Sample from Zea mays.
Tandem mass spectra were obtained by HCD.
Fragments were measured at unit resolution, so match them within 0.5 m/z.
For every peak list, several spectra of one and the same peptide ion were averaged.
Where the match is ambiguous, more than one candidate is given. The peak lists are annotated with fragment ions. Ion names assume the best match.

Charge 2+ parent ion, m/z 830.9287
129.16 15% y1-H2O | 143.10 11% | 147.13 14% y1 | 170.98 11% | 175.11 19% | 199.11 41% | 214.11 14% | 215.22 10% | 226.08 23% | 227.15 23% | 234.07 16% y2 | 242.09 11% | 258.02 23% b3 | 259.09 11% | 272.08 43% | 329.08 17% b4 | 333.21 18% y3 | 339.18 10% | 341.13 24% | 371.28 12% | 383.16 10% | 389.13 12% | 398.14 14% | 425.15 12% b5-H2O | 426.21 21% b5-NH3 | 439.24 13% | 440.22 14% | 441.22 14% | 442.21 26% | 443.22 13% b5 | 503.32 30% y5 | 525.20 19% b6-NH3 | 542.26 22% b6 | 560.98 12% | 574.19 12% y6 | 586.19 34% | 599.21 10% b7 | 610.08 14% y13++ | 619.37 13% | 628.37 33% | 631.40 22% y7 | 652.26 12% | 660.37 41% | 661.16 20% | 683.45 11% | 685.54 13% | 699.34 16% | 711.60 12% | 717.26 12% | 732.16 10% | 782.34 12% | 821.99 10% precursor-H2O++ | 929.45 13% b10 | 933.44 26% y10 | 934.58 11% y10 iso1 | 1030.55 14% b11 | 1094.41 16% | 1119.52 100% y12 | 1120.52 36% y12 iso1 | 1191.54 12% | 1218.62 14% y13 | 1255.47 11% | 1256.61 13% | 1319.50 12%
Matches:
  SGIANVGESNTGAGIVSK 0.99
Share of listed intensity explained: 42% | Order not shown by the fragments: S1-I3, S9-N10, G14-I15